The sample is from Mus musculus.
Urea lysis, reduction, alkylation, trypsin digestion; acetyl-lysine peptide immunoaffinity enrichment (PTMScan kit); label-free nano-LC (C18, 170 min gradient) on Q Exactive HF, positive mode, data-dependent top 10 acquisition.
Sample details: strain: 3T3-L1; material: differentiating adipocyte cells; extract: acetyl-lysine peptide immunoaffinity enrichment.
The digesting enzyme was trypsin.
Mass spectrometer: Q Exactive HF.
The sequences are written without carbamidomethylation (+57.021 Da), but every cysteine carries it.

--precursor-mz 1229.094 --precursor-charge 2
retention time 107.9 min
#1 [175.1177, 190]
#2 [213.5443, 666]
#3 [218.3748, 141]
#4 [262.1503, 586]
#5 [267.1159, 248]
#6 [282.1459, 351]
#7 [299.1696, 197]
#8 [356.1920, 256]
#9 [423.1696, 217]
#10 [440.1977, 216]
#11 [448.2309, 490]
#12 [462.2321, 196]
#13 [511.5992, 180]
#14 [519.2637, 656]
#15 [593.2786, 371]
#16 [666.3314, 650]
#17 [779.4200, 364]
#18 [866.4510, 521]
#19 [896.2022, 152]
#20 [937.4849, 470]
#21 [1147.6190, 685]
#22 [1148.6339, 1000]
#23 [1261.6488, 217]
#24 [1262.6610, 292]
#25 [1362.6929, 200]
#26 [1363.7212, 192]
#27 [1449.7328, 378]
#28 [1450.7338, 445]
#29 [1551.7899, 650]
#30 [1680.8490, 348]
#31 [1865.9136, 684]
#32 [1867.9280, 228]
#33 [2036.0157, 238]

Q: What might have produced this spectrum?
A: MYQK(ac)GQETSTNPIASIFAWSR
Posterior probability: 99%

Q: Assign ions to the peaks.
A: 175.1177 y1 | 262.1503 y2 | 267.1159 a2 | 299.1696 int QK(ac) | 356.1920 int QK(ac)G | 423.1696 b3 | 448.2309 y3 | 462.2321 int YQK(ac) | 519.2637 y4 | 593.2786 b4 | 666.3314 y5 | 779.4200 y6 | 866.4510 y7 | 937.4849 y8 | 1147.6190 y10 | 1261.6488 y11 | 1262.6610 y11 iso1 | 1362.6929 y12 | 1449.7328 y13 | 1450.7338 y13 iso1

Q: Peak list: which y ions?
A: y1, y2, y3, y4, y5, y6, y7, y8, y10, y11, y12 and y13.

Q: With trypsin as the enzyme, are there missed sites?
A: No missed cleavages.